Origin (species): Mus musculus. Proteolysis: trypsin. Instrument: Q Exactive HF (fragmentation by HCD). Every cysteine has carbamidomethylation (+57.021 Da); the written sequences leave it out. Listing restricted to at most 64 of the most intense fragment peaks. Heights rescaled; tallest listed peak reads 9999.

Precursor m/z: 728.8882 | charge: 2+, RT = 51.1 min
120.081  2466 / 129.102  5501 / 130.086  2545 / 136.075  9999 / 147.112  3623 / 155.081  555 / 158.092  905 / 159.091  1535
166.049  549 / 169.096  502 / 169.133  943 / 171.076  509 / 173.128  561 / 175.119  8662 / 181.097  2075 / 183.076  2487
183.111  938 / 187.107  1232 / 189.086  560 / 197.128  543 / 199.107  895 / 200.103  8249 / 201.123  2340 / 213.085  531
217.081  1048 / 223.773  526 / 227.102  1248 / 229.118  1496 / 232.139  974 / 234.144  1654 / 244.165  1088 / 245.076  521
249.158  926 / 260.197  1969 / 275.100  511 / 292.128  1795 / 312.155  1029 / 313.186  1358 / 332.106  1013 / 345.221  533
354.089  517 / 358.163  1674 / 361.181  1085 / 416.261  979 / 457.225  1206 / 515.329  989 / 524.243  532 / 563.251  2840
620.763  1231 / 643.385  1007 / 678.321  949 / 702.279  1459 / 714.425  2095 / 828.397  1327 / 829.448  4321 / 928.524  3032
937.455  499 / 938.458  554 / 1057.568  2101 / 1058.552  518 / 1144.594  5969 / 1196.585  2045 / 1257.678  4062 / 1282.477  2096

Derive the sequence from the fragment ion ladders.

The precursor has m/z 728.8882 and charge 2+, which gives a neutral mass of 1455.762 Da.

Take water plus a proton (19.018) as the start and read the y series from the C-terminus:
y1 175.119: +156.101 = R
y2 232.139: +57.020 = G
y3 345.221: +113.082 = L/I
y4 416.261: +71.040 = A
y5 515.329: +99.068 = V
y6 643.385: +128.056 = Q
y7 714.425: +71.040 = A
y8 829.448: +115.023 = D
y9 928.524: +99.076 = V
y10 1057.568: +129.044 = E
y11 1144.594: +87.026 = S
y12 1257.678: +113.084 = L/I
Final y -> MH+: 199.09 = a gap consistent with A + Q

Reading the b ions from the N-terminus, with a proton (1.007) as the start:
b2 200.103: +199.096 = a gap consistent with A + Q
b3 313.186: +113.083 = L/I

Combined: [gap 199.096]LSEVDAQVALGR. These steps give only the mass of each gap. L stands for leucine or isoleucine, which have the same mass.

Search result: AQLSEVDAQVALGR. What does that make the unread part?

199.096 Da is AQ, whose residues add up to 199.096.
Peptide mass: 1455.768 Da (calculated).

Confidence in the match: 99%
Marked peaks: 175.119 = y1, 232.139 = y2, 345.221 = y3, 416.261 = y4, 515.329 = y5, 643.385 = y6, 714.425 = y7, 829.448 = y8, 928.524 = y9, 1057.568 = y10, 1144.594 = y11, 1257.678 = y12, 200.103 = b2, 313.186 = b3, 158.092 = y1-NH3, 183.076 = b2-NH3